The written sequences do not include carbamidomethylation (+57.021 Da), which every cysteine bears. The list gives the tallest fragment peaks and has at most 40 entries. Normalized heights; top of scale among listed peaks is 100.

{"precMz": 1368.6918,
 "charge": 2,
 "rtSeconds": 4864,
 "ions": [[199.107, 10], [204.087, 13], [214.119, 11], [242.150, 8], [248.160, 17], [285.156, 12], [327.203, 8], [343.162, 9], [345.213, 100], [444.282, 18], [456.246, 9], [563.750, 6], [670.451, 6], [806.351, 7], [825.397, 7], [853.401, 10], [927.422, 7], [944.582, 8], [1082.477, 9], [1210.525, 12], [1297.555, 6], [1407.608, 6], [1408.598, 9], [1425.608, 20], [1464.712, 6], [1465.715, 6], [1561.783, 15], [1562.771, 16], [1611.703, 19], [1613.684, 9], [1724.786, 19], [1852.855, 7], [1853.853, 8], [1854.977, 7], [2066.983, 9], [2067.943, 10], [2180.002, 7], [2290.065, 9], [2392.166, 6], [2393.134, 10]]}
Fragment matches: 248.160 y2; 345.213 y3; 444.282 y4; 670.451 y6; 214.119 b2; 285.156 b3; 853.401 b8; 1082.477 b10; 1210.525 b11; 1297.555 b12; 1425.608 b13; 1611.703 b14; 806.351 b14^2; 1724.786 b15; 1852.855 b16; 2180.002 b19; 2392.166 b21; 327.203 y3-H2O; 1407.608 b13-H2O; 1408.598 b13-NH3; 825.397 a8; 199.107 internal PT; 242.150 internal LQ; 343.162 internal QVD; 456.246 internal LQVD; 1853.853 b16 13C
Proposed sequence: VNAWTSGHNDQSQWLQVDLLVPTK [99%]
Modifications: none; Explained intensity: 74%; Cleavages seen: 15 of 23; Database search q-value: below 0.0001; Taxon: Ovis aries; Observed mass: 2735.369 Da; Order taken from the database: V1-N2, W4-H8, N9-D10, V17-D18, T23-K24

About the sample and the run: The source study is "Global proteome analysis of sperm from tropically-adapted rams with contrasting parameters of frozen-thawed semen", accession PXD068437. The sample originates from Ovis aries. Enzyme: trypsin. The mass spectrometer used for acquisition was Q Exactive Plus.